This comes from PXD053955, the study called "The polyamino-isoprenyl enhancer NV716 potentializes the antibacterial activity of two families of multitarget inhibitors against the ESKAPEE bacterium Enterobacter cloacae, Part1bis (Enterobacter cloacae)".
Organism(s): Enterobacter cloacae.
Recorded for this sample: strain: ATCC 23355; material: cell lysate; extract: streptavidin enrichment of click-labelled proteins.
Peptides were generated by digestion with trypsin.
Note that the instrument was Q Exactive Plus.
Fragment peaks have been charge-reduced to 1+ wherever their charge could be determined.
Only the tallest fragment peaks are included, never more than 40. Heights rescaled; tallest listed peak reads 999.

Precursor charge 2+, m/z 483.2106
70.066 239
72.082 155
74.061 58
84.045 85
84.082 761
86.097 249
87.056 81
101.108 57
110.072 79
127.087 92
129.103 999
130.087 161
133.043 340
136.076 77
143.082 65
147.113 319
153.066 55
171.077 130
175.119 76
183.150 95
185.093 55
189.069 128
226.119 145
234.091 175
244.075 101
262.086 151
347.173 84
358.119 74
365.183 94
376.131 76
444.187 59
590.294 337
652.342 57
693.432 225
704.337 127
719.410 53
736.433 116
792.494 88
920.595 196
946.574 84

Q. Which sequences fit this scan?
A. C[+57.0215]TNPQW[+31.9898]K
Probability correct: 90%

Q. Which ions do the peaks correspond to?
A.
129.103 → y1-H2O+
84.082 → imm K-NH3
133.043 → a1+
590.294 → y4+
147.113 → y1+
70.066 → imm P
234.091 → a2+
130.087 → y1-NH3+
262.086 → b2+
704.337 → y5+
244.075 → b2-H2O+
365.183 → y2+
84.045 → imm Q-NH3
347.173 → y2-H2O+
87.056 → imm N
376.131 → b3+
358.119 → b3-H2O+
444.187 → int PQW[+31.9898]
74.061 → imm T
101.108 → imm K

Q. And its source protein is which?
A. Phosphoenolpyruvate carboxykinase (ATP) (pckA, A0A411IME6), residues 174 to 180.

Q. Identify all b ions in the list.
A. b2 and b3.

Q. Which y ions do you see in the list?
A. y1, y2, y4 and y5.